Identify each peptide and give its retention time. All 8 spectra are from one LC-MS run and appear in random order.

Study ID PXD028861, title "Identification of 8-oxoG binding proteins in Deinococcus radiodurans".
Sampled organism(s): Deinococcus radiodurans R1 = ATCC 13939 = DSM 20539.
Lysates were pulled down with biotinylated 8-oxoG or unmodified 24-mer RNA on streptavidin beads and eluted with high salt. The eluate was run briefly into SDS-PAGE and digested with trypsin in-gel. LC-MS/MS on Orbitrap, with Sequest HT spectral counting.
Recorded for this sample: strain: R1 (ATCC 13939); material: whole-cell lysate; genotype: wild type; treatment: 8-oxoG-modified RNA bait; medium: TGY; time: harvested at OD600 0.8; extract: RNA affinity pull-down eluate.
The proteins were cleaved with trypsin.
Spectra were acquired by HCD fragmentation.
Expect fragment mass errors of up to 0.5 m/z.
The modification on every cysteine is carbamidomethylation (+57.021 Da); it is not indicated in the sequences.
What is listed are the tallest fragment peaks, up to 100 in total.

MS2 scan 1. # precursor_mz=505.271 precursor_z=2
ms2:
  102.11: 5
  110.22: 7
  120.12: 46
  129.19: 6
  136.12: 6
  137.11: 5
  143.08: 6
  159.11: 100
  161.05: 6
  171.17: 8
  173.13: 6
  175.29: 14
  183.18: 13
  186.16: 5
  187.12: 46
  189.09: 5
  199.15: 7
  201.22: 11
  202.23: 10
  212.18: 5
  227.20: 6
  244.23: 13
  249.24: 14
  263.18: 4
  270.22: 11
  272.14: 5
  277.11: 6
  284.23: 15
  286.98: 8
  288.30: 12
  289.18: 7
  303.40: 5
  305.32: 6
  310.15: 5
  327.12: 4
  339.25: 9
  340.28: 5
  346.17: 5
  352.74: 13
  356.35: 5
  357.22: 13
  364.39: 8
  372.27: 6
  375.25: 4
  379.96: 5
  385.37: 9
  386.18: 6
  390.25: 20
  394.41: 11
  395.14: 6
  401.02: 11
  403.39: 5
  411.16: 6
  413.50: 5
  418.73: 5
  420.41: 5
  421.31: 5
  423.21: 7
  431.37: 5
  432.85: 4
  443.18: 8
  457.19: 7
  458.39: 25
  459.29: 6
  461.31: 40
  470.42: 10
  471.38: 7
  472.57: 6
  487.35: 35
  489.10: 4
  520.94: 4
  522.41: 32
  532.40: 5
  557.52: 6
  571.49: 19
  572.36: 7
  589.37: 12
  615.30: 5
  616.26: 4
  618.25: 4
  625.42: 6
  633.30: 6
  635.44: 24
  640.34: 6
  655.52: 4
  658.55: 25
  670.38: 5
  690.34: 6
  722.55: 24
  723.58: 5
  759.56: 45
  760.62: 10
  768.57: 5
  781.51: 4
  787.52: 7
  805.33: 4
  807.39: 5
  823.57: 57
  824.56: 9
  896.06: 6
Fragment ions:
ion	m/z
y1+ +R	175.29
y3+ +VM(ox)	421.31
y4+ +T	522.41
y5+ +L	635.44
y6+ +S	722.55
y7+ +T	823.57
b2+ +SV	187.12
b3+ +T	288.30
b4+ +S	375.25
b6+ +LT	589.37
b3-H2O+	270.22
b4-H2O+	357.22
b5-H2O+	470.42
b6-H2O+	571.49
a2+	159.11
b6-H2O+ iso1	572.36
y6+ iso1	723.58
y7+ iso1	824.56
Likeliest peptide: SVTSLTVM(ox)R (prob. 0.99)
Elution time: 38.2 minutes

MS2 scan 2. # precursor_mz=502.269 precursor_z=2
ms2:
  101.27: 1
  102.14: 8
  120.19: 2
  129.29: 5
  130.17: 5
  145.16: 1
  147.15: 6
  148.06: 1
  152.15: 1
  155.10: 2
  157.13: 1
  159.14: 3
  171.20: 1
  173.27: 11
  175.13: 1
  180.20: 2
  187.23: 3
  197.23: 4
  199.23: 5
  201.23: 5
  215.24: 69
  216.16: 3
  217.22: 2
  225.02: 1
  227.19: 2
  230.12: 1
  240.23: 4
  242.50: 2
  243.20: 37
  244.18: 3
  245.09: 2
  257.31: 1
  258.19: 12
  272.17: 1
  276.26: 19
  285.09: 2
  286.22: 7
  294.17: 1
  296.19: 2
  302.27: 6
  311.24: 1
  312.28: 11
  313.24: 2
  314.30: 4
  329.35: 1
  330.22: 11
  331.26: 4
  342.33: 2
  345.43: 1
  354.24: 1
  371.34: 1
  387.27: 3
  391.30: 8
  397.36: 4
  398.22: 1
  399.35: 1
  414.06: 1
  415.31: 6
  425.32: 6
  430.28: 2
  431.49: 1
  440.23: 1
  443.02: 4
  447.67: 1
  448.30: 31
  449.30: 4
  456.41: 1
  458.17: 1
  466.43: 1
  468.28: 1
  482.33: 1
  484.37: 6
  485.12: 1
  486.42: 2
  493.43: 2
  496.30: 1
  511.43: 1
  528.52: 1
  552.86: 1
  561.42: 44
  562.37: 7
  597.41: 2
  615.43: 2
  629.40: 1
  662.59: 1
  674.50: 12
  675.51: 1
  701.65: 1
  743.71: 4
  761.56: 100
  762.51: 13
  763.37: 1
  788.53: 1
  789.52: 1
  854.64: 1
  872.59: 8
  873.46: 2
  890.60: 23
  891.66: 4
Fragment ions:
ion	m/z
y1+ +K	147.15
y2+ +E	276.26
y3+ +D	391.30
y4+ +G	448.30
y5+ +L	561.42
y6+ +I	674.50
y7+ +S	761.56
y8+ +E	890.60
b2+ +LE	243.20
b3+ +S	330.22
y1-H2O+	129.29
y2-H2O+	258.19
y4-H2O+	430.28
y8-H2O+	872.59
b3-H2O+	312.28
b4-H2O+	425.32
a2+	215.24
a3+	302.27
a4+	415.31
y4+ iso1	449.30
y5+ iso1	562.37
y6+ iso1	675.51
y7+ iso1	762.51
y8+ iso1	891.66
Likeliest peptide: LESILGDEK (prob. 0.99)
Elution time: 49.5 minutes

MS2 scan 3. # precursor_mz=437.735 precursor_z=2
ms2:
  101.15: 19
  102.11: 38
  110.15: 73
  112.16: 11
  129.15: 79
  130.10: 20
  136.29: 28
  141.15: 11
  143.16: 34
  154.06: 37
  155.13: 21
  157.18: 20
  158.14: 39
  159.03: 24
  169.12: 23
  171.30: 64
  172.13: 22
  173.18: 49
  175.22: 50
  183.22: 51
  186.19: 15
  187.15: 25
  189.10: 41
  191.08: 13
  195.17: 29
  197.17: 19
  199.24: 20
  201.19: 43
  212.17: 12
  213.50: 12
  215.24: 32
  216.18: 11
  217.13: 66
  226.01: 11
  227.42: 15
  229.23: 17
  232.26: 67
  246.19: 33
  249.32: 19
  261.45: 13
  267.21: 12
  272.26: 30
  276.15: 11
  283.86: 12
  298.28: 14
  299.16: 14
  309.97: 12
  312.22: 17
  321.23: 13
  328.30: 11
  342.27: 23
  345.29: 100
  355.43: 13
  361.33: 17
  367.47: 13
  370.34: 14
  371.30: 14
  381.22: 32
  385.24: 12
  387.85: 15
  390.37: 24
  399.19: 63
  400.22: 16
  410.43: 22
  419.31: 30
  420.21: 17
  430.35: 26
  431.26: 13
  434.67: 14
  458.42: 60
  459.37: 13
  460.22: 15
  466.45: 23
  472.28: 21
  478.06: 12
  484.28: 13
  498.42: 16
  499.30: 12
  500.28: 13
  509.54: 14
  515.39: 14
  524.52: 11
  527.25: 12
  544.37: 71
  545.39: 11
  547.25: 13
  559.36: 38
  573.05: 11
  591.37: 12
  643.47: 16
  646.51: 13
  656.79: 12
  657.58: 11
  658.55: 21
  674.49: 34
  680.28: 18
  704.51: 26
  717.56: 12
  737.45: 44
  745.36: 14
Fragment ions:
ion	m/z
y1+ +R	175.22
y2+ +G	232.26
y3+ +I	345.29
y4+ +L	458.42
y5+ +T	559.36
y6+ +D	674.49
b2+ +EA	201.19
b6+	643.47
y1-H2O+	157.18
y3-NH3+	328.30
b2-H2O+	183.22
b3-H2O+	298.28
a1+	102.11
a2+	173.18
y4+ iso1	459.37
Likeliest peptide: EADTLIGR (prob. 0.99)
Elution time: 35.6 minutes

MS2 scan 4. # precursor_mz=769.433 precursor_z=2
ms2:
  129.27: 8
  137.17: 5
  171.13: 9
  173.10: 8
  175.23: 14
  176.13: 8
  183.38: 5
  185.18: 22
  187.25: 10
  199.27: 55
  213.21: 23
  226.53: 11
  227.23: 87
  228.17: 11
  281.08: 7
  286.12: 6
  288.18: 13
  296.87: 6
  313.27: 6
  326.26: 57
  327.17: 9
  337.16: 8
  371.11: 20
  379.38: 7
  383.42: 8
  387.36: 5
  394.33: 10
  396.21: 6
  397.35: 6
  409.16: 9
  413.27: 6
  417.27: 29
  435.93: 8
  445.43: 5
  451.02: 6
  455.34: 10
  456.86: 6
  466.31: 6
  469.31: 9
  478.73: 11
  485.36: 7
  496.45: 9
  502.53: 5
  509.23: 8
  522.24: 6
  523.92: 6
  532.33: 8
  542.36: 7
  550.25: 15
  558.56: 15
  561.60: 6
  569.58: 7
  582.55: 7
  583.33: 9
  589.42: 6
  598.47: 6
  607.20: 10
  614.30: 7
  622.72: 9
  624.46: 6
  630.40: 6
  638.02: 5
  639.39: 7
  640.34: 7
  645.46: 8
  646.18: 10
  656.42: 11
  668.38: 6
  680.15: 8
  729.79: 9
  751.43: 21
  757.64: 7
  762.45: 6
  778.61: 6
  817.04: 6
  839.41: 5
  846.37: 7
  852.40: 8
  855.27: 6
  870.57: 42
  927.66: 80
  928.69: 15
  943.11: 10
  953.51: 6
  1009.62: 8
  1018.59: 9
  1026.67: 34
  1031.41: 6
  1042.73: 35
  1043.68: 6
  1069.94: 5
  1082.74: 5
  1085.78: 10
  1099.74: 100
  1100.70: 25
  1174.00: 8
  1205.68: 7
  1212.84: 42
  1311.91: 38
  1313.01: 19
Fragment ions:
ion	m/z
y1+ +R	175.23
y2+ +L	288.18
y3+ +E	417.27
y4+ +D	532.33
y5+ +L	645.46
y7+ +PQ	870.57
y7++	435.93
y8+ +G	927.66
y9+ +D	1042.73
y10+ +G	1099.74
y11+ +I	1212.84
y11++	607.20
y12+ +V	1311.91
y12++	656.42
b2+ +LI	227.23
b3+ +V	326.26
b5+ +IG	496.45
b7+ +DG	668.38
a2+	199.27
y8+ iso1	928.69
y9+ iso1	1043.68
y10+ iso1	1100.70
y12+ iso1	1313.01
Likeliest peptide: LIVIGDGPQLDELR (prob. 0.99)
Elution time: 89.1 minutes

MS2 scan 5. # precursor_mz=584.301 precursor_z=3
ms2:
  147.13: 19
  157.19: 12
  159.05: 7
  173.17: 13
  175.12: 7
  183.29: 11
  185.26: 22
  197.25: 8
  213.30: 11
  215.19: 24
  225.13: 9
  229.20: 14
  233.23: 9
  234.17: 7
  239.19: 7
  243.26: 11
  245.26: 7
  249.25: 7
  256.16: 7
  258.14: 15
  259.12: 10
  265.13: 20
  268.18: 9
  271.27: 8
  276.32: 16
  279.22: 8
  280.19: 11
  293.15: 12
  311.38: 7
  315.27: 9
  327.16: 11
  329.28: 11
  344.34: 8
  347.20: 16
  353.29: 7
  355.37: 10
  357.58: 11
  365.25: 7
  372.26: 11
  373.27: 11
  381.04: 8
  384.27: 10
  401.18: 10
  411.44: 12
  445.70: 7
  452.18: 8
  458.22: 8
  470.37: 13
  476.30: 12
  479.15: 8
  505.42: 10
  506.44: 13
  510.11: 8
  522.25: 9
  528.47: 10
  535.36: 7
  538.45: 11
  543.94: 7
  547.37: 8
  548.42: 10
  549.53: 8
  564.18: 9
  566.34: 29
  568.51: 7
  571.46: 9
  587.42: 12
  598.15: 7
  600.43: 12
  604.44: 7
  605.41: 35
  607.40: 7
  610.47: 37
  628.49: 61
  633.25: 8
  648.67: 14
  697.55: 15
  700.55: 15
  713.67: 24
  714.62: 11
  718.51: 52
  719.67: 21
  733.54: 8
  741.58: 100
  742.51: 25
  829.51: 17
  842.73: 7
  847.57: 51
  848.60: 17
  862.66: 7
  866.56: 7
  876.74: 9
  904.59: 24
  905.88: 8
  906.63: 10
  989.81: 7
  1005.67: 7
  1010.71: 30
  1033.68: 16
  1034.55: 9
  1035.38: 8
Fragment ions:
ion	m/z
y1+ +K	147.13
y2+ +E	276.32
y3+ +A	347.20
y4+ +E	476.30
y5+ +E	605.41
y6+ +L	718.51
y7+ +E	847.57
b2+ +VR	256.16
b3+ +V	355.37
b4+ +D	470.37
b6+ +GT	628.49
b7+ +L	741.58
b8+ +Y	904.59
b9+ +E	1033.68
y3-H2O+	329.28
y5-H2O+	587.42
b6-H2O+	610.47
a6+	600.43
y6+ iso1	719.67
b7+ iso1	742.51
y7+ iso1	848.60
b9+ iso1	1034.55
Likeliest peptide: VRVDGTLYELEEAEK (prob. 0.99)
Elution time: 72.3 minutes

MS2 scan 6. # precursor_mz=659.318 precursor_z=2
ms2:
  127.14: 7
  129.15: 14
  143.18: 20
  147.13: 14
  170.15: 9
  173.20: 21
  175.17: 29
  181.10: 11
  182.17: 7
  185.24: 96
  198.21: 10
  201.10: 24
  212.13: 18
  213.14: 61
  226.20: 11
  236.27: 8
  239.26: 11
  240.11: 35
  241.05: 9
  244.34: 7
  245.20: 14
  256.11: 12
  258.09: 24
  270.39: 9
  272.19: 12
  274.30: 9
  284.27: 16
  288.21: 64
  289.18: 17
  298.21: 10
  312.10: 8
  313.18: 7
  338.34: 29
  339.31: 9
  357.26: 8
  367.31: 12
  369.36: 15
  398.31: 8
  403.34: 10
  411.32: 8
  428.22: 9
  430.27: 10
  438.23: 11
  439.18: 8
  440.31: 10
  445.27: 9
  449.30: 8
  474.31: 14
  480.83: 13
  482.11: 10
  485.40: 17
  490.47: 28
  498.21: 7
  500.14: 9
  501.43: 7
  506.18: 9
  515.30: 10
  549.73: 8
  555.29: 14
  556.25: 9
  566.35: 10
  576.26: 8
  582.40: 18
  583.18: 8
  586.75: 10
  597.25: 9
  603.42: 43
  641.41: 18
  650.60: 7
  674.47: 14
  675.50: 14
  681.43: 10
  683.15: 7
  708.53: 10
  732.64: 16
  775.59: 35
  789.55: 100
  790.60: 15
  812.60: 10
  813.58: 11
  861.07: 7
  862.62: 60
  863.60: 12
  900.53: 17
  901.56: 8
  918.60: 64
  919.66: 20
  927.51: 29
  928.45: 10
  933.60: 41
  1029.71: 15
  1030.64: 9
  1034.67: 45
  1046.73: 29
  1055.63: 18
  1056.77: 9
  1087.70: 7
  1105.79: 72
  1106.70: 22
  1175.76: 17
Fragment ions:
ion	m/z
y1+ +R	175.17
y2+ +I	288.21
y3+ +D	403.34
y4+ +S	490.47
y5+ +L	603.42
y7+ +GE	789.55
y8+ +E	918.60
y9+ +Q	1046.73
y10+ +E	1175.76
b2+ +AA	143.18
b3+ +E	272.19
y8-H2O+	900.53
a3+	244.34
a5+	501.43
prec-H2O++	650.60
y7+ iso1	790.60
y8+ iso1	919.66
Likeliest peptide: AAEQEGELSDIR (prob. 0.99)
Elution time: 43.8 minutes

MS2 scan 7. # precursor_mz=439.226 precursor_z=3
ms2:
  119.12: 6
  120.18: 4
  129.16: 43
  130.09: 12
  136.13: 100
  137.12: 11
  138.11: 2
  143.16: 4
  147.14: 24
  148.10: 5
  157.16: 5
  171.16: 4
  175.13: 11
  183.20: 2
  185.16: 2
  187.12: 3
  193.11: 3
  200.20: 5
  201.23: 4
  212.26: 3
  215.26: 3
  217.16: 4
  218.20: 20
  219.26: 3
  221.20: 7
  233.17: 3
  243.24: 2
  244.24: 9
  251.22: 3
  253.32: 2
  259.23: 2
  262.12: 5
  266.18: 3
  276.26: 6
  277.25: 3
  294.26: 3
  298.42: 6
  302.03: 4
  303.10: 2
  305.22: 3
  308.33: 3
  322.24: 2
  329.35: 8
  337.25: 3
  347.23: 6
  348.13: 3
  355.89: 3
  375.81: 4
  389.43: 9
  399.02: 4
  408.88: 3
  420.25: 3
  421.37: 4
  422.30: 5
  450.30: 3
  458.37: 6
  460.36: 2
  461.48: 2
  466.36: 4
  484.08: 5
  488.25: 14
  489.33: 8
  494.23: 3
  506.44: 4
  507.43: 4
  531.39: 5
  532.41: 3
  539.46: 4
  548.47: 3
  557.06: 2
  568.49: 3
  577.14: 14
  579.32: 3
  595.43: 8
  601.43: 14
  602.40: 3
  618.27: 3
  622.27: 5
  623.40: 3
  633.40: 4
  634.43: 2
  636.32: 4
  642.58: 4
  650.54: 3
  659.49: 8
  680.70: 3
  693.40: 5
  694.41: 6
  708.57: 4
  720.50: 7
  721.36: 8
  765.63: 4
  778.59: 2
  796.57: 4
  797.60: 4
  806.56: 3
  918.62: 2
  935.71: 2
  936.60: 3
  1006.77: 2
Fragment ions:
ion	m/z
y1+ +K	147.14
y2+ +A	218.20
y3+ +E	347.23
y4+ +I	460.36
y5+ +A	531.39
y6+ +Q	659.49
y7+ +H	796.57
y11++	577.14
b2+ +YG	221.20
y1-H2O+	129.16
a2+	193.11
imm Y	136.13
y5+ iso1	532.41
Likeliest peptide: YGEGLHQAIEAK (prob. 0.99)
Elution time: 39.4 minutes

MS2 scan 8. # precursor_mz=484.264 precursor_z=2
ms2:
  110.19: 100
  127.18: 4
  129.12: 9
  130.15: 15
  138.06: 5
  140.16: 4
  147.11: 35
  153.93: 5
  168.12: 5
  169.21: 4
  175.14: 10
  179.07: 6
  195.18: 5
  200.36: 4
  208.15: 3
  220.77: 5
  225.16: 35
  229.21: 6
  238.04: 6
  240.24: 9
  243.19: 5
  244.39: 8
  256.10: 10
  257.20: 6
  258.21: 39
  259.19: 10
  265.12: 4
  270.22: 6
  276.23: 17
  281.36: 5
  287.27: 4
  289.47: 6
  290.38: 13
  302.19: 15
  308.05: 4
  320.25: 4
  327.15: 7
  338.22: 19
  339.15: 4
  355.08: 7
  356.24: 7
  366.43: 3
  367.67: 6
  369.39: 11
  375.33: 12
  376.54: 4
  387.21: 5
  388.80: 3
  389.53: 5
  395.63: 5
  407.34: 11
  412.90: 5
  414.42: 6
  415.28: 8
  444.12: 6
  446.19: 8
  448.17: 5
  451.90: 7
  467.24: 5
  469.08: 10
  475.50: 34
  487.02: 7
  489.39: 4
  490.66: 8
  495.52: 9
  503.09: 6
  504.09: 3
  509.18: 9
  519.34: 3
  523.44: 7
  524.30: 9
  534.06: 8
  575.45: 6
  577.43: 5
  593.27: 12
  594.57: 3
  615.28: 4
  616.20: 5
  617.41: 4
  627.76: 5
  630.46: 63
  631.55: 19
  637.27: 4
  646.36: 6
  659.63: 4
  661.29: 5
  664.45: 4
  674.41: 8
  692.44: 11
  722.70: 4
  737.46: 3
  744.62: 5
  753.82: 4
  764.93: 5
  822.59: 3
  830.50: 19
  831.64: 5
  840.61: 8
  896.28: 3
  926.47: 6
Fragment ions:
ion	m/z
y1+ +K	147.11
y2+ +E	276.23
y3+ +V	375.33
y6+ +PSA	630.46
y8+ +SI	830.50
b2+ +HS	225.16
b3+ +I	338.22
b6+ +PSA	593.27
b7+ +V	692.44
y1-H2O+	129.12
y1-NH3+	130.15
b3-H2O+	320.25
b7-H2O+	674.41
y2-H2O+ or y5-H2O++	258.21
prec-H2O++	475.50
y6+ iso1	631.55
y8+ iso1	831.64
Likeliest peptide: HSIPSAVEK (prob. 0.99)
Elution time: 20.7 minutes